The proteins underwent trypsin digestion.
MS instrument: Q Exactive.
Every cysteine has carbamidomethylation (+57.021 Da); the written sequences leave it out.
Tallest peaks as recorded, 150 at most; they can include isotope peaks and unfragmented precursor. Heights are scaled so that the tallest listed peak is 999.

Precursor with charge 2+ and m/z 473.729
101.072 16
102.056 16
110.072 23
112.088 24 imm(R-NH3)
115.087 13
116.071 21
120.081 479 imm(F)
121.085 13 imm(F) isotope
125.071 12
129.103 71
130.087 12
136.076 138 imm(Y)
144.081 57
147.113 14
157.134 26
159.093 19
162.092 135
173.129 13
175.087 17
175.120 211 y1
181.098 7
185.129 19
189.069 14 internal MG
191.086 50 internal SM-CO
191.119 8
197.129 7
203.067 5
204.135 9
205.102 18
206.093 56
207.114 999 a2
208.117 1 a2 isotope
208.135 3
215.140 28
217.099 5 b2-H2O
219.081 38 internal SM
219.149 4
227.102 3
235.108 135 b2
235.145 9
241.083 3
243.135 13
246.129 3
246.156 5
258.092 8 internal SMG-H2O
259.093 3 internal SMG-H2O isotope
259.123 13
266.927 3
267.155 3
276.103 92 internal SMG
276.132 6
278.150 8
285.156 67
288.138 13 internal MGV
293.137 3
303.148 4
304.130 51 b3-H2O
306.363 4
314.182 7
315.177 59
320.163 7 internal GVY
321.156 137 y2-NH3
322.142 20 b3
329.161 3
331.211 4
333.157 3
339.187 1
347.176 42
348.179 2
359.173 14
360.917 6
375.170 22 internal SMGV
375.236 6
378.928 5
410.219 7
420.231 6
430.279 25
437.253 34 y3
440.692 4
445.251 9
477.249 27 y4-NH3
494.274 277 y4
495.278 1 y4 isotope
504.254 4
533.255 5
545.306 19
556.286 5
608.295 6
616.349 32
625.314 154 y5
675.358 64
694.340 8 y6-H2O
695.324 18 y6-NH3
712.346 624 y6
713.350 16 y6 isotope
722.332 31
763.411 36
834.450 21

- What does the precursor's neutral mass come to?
  It is 945.443 Da, since (m/z − 1.00728) × 2 gives that value.

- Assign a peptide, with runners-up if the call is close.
  SFSMGVYR
Estimated probability: 0.99
Alternative assignments: none found